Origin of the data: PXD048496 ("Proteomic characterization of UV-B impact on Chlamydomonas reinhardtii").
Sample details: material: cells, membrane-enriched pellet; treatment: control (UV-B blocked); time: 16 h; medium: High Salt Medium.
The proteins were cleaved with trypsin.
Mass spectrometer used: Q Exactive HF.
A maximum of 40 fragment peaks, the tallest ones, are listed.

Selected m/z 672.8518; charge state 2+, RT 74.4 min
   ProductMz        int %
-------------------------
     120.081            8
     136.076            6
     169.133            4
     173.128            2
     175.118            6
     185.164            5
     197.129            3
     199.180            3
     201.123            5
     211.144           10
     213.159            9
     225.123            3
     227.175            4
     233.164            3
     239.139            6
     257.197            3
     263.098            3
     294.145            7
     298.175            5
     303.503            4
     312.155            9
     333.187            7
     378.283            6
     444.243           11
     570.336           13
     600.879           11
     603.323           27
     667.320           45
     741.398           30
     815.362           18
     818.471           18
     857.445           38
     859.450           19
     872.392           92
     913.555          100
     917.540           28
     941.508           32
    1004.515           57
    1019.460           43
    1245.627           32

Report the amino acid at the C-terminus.
R = arginine.

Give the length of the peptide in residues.
12 amino acid residues.

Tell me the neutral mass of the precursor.
The neutral mass is 1343.689 Da, from (m/z − 1.00728) × 2.

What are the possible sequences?
VLLFGGFYDTGR - near certain, 99%

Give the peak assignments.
{"120.08": "imm F", "136.08": "imm Y", "175.12": "y1", "185.16": "a2", "213.16": "b2", "333.19": "y3", "815.36": "y7", "872.39": "y8", "1019.46": "y9", "1245.63": "y11"}

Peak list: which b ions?
b2.

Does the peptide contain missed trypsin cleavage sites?
No missed sites.